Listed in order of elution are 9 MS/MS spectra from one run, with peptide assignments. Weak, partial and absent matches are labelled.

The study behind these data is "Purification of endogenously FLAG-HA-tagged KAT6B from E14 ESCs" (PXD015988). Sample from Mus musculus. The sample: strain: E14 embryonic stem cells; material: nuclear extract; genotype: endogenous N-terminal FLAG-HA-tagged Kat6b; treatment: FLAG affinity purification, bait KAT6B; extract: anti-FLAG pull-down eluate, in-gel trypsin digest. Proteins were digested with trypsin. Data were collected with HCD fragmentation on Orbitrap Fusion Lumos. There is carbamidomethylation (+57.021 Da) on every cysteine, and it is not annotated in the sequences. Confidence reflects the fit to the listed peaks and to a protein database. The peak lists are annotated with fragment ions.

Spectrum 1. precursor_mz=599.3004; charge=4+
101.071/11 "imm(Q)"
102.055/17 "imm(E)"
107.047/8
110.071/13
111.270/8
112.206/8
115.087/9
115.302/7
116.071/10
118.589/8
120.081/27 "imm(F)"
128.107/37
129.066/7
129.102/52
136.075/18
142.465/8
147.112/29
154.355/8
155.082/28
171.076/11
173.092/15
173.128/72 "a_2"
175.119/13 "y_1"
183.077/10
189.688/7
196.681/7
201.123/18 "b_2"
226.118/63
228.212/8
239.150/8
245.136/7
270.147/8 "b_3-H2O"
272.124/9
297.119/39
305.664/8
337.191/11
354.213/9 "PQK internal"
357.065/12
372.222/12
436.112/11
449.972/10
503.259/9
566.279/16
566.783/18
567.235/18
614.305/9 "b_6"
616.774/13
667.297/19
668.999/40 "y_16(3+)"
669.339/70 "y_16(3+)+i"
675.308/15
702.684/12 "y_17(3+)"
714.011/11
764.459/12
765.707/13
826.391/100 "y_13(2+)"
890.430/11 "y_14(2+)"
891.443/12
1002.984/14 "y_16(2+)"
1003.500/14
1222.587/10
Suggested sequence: VTSTPQKPQAEQEENRFTFR with an M+1 precursor
Certainty: 80%
Next best: something unlisted (confidence 20%)

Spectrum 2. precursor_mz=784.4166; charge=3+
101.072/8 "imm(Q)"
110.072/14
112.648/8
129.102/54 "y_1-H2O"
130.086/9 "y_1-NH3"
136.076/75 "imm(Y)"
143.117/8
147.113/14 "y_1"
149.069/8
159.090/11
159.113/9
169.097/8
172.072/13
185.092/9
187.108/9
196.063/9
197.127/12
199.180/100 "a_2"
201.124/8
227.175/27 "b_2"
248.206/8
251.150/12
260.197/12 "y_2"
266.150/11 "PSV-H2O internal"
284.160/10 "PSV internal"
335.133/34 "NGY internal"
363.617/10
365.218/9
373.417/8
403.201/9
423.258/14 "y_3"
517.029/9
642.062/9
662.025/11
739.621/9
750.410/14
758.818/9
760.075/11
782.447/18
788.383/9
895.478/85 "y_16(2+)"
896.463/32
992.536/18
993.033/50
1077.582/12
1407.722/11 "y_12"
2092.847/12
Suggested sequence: LINGYPSVVNADNKNTQVYLK with an M+1 precursor
Certainty: 80%
Next best: LIN(deam)GYPSVVNADNKNTQVYLK (confidence 10%)
A deamidated peptide is hard to tell from a heavier isotope of the unmodified one.

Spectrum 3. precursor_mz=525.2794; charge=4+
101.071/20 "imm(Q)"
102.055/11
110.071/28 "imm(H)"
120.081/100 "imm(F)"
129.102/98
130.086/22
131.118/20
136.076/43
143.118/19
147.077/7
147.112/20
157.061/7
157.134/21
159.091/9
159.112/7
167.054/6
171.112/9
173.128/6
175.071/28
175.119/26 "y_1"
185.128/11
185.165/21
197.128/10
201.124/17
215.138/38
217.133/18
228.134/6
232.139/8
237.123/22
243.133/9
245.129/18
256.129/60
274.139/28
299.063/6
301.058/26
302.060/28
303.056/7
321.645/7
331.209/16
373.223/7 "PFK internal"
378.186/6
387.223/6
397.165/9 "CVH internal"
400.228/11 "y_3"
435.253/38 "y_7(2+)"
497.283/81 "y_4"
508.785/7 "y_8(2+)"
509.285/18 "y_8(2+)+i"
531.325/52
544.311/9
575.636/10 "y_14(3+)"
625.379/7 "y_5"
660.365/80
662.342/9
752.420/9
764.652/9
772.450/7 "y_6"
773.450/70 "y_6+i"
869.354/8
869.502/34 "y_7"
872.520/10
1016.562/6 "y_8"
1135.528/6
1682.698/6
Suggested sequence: LCVHCLQAVFPFKPPQR with an M+1 precursor
Certainty: 98%
Next best: -
Theoretical neutral mass: 2096.0812 Da
Order not shown by the fragments: L1-V3, H4-V9, P15-Q16

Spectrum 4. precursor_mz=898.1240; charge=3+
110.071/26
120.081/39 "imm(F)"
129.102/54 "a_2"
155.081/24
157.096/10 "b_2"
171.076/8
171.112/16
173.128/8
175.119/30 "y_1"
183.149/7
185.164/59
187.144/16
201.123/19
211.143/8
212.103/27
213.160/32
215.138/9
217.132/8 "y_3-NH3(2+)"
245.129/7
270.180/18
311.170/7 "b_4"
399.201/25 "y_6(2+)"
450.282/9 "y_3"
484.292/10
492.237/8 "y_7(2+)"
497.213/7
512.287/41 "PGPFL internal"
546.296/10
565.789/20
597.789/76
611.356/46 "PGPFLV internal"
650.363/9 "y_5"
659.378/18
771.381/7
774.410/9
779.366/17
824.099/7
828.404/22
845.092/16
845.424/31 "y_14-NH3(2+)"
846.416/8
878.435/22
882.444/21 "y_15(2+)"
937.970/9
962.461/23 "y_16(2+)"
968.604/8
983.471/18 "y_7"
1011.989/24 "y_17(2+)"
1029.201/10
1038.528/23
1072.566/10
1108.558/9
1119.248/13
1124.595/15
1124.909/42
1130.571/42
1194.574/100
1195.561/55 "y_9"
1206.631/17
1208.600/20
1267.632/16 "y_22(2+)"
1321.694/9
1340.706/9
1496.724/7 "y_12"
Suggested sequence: GVPGPFLVCGPLSTLPN(deam)WM(ox)AEFKR with an M+2 precursor
Certainty: 90%
Next best: -
Theoretical neutral mass: 2689.3397 Da
Order not shown by the fragments: G1-V2, P3-G4, P5-L7, G10-L12, S13-L15, P16-N17, A20-E21, F22-K23

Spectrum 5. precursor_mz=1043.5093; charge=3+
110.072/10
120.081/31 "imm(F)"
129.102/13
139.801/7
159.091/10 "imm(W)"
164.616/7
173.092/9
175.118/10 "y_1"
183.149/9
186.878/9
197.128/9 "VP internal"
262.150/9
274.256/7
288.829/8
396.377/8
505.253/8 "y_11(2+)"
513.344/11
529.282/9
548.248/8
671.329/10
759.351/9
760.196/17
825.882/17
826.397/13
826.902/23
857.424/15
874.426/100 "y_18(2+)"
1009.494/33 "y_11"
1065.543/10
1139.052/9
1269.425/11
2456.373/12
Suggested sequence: YLSWFLPTEGSVPPPLCSSPGGSSPSPAPR with an M+1 precursor
Certainty: 60%
Next best: something unlisted (confidence 40%)

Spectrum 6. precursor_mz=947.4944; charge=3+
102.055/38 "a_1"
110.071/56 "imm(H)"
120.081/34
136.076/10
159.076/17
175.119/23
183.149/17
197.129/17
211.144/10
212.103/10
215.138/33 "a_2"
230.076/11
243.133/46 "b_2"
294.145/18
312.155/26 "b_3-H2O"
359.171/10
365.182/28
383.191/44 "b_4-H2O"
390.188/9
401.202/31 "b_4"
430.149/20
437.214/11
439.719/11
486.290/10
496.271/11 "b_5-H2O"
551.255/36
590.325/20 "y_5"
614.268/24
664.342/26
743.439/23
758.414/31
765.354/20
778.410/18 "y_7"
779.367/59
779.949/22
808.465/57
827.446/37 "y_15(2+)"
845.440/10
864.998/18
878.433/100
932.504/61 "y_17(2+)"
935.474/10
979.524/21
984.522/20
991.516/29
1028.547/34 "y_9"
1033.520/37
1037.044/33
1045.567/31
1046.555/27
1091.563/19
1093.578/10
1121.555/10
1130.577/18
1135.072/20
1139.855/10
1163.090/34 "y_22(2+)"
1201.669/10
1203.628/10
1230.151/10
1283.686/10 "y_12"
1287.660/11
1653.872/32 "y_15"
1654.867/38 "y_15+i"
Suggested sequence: ELSALGSDTTPLPSWAALHLSTWGSLK with an M+2 precursor
Certainty: 90%
Next best: -
Theoretical neutral mass: 2837.4600 Da
Order not shown by the fragments: E1-L2, S3-A4, G6-T10, P11-L12, P13-W15, A16-L18, H19-L20, S21-T22, W23-K27

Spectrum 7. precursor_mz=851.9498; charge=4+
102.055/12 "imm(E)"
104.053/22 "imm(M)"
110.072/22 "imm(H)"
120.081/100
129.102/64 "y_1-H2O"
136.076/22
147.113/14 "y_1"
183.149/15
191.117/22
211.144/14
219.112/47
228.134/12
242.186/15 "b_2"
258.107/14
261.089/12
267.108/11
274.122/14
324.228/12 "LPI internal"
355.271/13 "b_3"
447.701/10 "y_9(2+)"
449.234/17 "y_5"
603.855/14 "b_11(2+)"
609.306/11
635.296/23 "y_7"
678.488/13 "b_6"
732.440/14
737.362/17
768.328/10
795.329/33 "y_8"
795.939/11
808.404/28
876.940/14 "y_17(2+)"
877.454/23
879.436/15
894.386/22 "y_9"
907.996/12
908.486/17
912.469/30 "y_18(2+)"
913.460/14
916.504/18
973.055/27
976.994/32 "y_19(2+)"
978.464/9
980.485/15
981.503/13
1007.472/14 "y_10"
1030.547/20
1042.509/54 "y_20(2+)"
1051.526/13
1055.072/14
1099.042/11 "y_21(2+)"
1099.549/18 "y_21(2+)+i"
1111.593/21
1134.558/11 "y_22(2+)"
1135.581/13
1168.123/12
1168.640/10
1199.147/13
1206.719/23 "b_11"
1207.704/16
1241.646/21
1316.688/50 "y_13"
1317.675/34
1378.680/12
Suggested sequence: LKLPILAEEQAIMEAVAEHPIVIVCGETGSGK with an M+2 precursor
Certainty: 55%
Next best: LKLPILAEEQ(deam)AIMEAVAEHPIVIVCGETGSGK with an M+1 precursor (confidence 30%)
A deamidated peptide is hard to tell from a heavier isotope of the unmodified one.

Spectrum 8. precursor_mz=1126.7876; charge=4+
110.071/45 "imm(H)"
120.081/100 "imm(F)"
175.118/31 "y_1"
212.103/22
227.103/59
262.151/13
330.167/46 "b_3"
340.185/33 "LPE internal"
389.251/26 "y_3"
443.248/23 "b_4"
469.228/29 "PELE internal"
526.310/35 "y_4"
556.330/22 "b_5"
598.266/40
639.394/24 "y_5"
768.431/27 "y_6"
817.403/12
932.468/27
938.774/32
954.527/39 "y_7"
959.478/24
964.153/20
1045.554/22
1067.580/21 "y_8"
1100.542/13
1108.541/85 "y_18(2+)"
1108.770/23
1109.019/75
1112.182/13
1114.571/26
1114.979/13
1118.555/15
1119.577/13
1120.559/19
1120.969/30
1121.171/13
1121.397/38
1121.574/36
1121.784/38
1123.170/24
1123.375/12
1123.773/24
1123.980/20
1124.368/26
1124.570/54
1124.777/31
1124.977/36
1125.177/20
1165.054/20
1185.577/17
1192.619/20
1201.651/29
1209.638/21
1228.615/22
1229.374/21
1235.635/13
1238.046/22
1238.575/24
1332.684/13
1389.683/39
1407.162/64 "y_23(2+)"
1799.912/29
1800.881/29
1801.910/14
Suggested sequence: TDLLLDN(deam)ESQGSGVFLPELEEPEYCNAQNTALWELHTLR with an M+1 precursor
Certainty: 35%
Next best: TDLLLDNESQGSGVFLPELEEPEYCNAQNTALWELHTLR with an M+2 precursor (confidence 35%); TDLLLDNESQ(deam)GSGVFLPELEEPEYCNAQNTALWELHTLR with an M+1 precursor (confidence 10%); something unlisted (confidence 20%)
A deamidated peptide is hard to tell from a heavier isotope of the unmodified one.

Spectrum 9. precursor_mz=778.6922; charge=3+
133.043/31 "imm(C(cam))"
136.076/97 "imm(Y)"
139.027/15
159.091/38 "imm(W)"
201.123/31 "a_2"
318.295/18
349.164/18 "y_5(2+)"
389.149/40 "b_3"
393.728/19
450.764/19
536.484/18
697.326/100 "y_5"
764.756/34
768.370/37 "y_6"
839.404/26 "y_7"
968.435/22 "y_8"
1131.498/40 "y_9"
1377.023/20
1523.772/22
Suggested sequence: DLCVVDAEWLYEAAPDYFR with an M+2 precursor
Certainty: 90%
Next best: -
Theoretical neutral mass: 2331.0518 Da
Order not shown by the fragments: D1-C3, V4-L10, P15-R19